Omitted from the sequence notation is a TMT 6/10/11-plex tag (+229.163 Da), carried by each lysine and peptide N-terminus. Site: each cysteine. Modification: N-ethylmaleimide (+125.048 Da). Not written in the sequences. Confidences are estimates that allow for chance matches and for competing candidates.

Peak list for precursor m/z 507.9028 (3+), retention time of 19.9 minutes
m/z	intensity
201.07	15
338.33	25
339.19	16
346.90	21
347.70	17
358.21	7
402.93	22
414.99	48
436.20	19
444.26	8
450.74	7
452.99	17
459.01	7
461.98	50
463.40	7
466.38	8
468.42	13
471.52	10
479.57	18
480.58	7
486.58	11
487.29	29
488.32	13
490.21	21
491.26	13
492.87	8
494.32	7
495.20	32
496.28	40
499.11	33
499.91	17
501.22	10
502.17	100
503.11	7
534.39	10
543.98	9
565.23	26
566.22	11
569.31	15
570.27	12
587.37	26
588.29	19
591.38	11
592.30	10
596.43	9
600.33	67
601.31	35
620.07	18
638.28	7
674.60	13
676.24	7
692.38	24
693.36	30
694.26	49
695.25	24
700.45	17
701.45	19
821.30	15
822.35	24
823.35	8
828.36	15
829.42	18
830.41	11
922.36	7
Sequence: EGALCEENM(ox)R, 99%
Modified residues: oxidation on M9
Chemical formula: C58[13C]4H101N16[15N]O23S2
Precursor mass error: +4.2 ppm
Intensity explained: 41%
Organism: Mus musculus
Peaks accounted for: 414.99: b5(2+); 436.20: y3; 461.98: y6(2+); 487.29: b3; 488.32: b3 iso1; 502.17: prec-H2O(3+); 543.98: b7(2+); 565.23: y4; 566.22: y4 iso1; 600.33: b4; 601.31: b4 iso1; 676.24: y5-H2O; 694.26: y5; 695.25: y5 iso1; 828.36: b5; 922.36: y6

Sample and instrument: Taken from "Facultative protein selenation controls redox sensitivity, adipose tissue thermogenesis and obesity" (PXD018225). Sample source (organism): Mus musculus. Proteins were cut into peptides with trypsin. Recorded with CID fragmentation (instrument: LTQ Orbitrap Velos). Fragment tolerance: 0.5 m/z.